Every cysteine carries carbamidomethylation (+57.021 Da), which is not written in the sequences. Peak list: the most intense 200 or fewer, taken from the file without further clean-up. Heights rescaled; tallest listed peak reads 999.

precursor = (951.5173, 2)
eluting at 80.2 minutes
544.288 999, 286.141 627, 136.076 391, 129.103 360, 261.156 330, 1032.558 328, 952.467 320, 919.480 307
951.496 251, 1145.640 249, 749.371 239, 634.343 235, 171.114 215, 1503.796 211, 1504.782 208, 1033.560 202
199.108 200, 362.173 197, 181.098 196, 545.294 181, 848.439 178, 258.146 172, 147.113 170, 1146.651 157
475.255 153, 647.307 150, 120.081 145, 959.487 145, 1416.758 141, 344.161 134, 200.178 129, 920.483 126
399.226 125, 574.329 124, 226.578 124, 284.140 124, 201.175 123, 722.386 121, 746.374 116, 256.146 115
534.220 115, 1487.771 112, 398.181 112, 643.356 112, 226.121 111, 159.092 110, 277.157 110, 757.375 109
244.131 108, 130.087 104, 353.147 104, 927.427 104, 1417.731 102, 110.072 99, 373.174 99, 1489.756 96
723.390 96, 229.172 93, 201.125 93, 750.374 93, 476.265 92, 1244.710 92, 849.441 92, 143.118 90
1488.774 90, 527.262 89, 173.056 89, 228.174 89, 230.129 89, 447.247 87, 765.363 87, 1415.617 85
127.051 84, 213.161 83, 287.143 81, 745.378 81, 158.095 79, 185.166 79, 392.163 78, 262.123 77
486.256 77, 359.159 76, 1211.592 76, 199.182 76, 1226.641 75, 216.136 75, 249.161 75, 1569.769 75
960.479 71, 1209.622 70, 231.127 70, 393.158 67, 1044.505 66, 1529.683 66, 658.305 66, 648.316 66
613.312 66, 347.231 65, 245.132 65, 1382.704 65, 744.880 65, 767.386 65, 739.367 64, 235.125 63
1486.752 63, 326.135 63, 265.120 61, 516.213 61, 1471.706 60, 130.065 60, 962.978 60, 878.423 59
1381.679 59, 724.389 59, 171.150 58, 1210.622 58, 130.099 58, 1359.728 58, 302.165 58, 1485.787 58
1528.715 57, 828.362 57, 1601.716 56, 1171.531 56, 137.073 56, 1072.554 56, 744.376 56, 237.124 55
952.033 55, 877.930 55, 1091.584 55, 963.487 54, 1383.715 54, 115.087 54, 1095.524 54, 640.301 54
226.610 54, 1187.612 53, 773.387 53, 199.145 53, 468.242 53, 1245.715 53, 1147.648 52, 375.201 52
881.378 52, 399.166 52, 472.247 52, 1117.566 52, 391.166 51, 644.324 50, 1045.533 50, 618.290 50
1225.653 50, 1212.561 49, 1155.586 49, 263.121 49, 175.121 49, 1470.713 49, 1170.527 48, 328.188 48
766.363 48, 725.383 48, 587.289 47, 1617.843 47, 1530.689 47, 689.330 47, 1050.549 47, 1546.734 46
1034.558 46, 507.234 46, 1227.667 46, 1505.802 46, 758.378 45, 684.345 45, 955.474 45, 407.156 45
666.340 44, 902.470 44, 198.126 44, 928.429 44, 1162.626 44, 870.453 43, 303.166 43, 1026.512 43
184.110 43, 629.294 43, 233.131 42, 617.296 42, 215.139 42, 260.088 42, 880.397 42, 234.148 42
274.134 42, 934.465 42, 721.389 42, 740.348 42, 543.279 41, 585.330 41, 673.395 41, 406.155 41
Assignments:
| m/z | ion |
|---|---|
| 147.113 | y1 |
| 234.148 | y2 |
| 347.231 | y3 |
| 634.343 | y6 |
| 749.371 | y7 |
| 848.439 | y8 |
| 919.480 | y9 |
| 1032.558 | y10 |
| 1145.640 | y11 |
| 1244.710 | y12 |
| 1359.728 | y13 |
| 1416.758 | y14 |
| 1503.796 | y15 |
| 173.056 | b2 |
| 286.141 | b3 |
| 399.226 | b4 |
| 486.256 | b5 |
| 543.279 | b6 |
| 658.305 | b7 |
| 757.375 | b8 |
| 870.453 | b9 |
| 129.103 | y1-H2O |
| 130.087 | y1-NH3 |
| 216.136 | y2-H2O |
| 1485.787 | y15-H2O |
| 1486.752 | y15-NH3 |
| 468.242 | b5-H2O |
| 640.301 | b7-H2O |
| 739.367 | b8-H2O |
| 258.146 | a3 |
| 260.088 | internal SGD |
| 328.188 | internal DVI |
| 359.159 | internal SGDV |
| 373.174 | internal LSGD |
| 287.143 | b3 isotope |
| 750.374 | y7 isotope |
| 758.378 | b8 isotope |
| 849.441 | y8 isotope |
| 920.483 | y9 isotope |
| 1033.560 | y10 isotope |
| 1034.558 | y10 2nd isotope |
| 1146.651 | y11 isotope |
| 1147.648 | y11 2nd isotope |
| 1245.715 | y12 isotope |
Potential peptides: {"DGLLSGDVILAVDGTELSK": "high"}
Modified residues: none | Molecular formula: C82H140N20O31 | Theoretical neutral mass: 1900.9993 Da

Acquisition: Taxon: Arabidopsis thaliana. Sample details: strain: Col-0; genotype: wild type; treatment: 15N metabolic labelling. Digestion: trypsin. How were the spectra acquired? On Orbitrap Exploris 240, using HCD.